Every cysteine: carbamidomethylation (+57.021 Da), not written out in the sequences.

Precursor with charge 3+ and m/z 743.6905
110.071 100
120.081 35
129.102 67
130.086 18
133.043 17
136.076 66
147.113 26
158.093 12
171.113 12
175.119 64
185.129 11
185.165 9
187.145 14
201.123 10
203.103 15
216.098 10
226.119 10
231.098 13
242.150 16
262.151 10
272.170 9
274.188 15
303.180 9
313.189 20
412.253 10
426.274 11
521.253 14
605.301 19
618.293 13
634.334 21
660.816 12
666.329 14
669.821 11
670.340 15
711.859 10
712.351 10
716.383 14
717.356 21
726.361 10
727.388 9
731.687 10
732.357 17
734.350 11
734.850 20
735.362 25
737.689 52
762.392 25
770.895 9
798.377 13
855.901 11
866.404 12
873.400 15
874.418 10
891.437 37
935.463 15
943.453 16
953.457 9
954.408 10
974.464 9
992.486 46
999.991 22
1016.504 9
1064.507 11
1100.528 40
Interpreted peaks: 175.119 (y1 +R), 262.151 (y2 +S), 521.253 (y4 +QM), 634.334 (y5 +L), 762.392 (y6 +Q), 891.437 (y7 +E), 992.486 (y8 +T), 935.463 (y16++), 999.991 (y17++ +E), 1064.507 (y18++ +E), 231.098 (b2 +TE), 873.400 (b7), 1100.528 (b10 +VAG), 669.821 (b12++ +HT), 734.350 (b13++ +E), 798.377 (b14++ +Q), 158.093 (y1-NH3), 874.418 (y7-NH3), 974.464 (y8-H2O), 734.850 (y13-NH3++), 660.816 (b12-H2O++), 203.103 (a2), 737.689 (p-H2O+++), 171.113 (internal-VA), 242.150 (internal-QL), 110.071 (H immonium)
Candidate peptides:
1) TEELN(deam)REVAGHTEQLQMSR (good, 90%)
PTMs: deamidation on N5 | Elemental formula: C90H149N29O35S | Precursor error: +0.2 ppm | Intensity explained: 50% | Bond coverage: 12 of 18 | Organism: Homo sapiens | Observed mass: 2228.050 Da

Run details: Species sampled: Homo sapiens. Sample conditions: material: integrin adhesion complexes from keratinocytes; time: 72 h culture; extract: DTBP-crosslinked integrin adhesion complex isolation, in-gel trypsin digestion. enzyme=trypsin. The mass spectrometer used for acquisition was Q Exactive HF.